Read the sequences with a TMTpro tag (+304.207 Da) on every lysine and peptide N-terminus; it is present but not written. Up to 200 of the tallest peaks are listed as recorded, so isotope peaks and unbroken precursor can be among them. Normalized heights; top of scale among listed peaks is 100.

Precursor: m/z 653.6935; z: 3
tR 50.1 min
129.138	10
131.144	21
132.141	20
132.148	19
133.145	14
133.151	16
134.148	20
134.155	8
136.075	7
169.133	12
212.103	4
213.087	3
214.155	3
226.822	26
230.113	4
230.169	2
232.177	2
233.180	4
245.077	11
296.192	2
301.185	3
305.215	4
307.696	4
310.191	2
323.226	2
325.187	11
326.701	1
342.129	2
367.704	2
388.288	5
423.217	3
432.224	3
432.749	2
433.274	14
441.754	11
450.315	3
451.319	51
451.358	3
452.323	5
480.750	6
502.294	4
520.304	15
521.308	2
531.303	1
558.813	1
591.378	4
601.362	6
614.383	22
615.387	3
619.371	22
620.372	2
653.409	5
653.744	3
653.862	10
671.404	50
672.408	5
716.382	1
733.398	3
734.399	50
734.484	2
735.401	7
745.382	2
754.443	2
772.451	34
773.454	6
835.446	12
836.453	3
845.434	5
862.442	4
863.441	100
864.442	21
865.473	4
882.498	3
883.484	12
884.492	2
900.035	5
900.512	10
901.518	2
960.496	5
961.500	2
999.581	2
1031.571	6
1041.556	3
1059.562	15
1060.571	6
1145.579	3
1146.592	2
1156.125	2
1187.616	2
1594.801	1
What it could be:
1. QSVDQ[Deamidated]PVQTGYK, 0.99
Modified residues: deamidation on Q5
Matched intensity: 83%
Bond coverage: 11 of 11
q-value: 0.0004
Marked peaks: 129.14: reporter, 131.14: reporter, 132.14: reporter, 132.15: reporter, 133.15: reporter, 133.15: reporter, 134.15: reporter, 134.16: reporter, 136.08: Y immonium, 212.10: QT-H2O internal, 230.11: QT internal, 245.08: DQ[Deamidated] internal, 305.22: cleaved tag, 307.70: y2++, 325.19: PVQ internal, 342.13: DQ[Deamidated]P internal, 433.27: b1, 441.75: y5-H2O++, 451.32: y1, 452.32: y1 iso1, 502.29: b2-H2O, 520.30: b2, 521.31: b2 iso1, 591.38: a3, 601.36: b3-H2O, 614.38: y2, 615.39: y2 iso1, 619.37: b3, 620.37: b3 iso1, 671.40: y3, 672.41: y3 iso1, 716.38: b4-H2O, 734.40: b4, 735.40: b4 iso1, 754.44: y4-H2O, 772.45: y4, 773.45: y4 iso1, 835.45: a5, 836.45: a5 iso1, 845.43: b5-H2O, 863.44: b5, 864.44: b5 iso1, 882.50: y5-H2O, 883.48: y5-NH3, 884.49: y5-NH3 iso1, 900.51: y5, 901.52: y5 iso1, 960.50: b6, 961.50: b6 iso1, 999.58: y6, 1031.57: a7, 1041.56: b7-H2O, 1059.56: b7, 1060.57: b7 iso1, 1187.62: b8

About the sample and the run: For digestion, trypsin was used. Note that the instrument was Orbitrap Fusion Lumos.